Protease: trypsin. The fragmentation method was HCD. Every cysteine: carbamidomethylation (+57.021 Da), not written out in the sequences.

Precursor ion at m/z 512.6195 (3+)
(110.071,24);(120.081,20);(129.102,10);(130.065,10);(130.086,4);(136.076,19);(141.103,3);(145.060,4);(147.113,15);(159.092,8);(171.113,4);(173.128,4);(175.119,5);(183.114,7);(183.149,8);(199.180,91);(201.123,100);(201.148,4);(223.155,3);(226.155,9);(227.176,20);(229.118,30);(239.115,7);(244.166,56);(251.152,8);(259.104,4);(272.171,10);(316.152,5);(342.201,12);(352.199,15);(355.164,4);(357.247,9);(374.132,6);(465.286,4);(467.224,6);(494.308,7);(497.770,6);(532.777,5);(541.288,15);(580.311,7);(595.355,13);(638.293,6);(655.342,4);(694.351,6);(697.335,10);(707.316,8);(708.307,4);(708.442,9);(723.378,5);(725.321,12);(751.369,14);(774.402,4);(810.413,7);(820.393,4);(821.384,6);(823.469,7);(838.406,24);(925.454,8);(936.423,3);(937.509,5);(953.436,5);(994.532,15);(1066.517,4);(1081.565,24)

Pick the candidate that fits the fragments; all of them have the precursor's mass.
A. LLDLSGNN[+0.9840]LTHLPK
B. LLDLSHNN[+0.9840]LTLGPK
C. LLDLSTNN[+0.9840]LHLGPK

The answer is A. Matches among the b and y ions: 15 for A, 9 for B and 9 for C.

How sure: good, 90%
Lower-ranked matches: LLDLSGN[+0.9840]NLTHLPK [speculative, 5%]
Fragment ions for the leading candidate:
110.071  H immonium
129.102  y1-H2O
130.086  y1-NH3
145.060  int. SG
147.113  y1
173.128  int. LS-CO
183.114  int. LS-H2O
199.180  a2
201.123  int. LS
223.155  int. HL-CO
226.155  y2-H2O
227.176  b2
229.118  int. LD
239.115  int. TH
244.166  y2
251.152  int. HL
259.104  int. SGN
316.152  int. DLS
342.201  b3
352.199  int. LTH
357.247  y3
374.132  int. SGNN[+0.9840]
467.224  int. N[+0.9840]LTH
494.308  y4
497.770  y9++
532.777  y10-NH3++
541.288  y10++
595.355  y5
655.342  y12++
708.442  y6
823.469  y7
937.509  y8
994.532  y9
1081.565  y10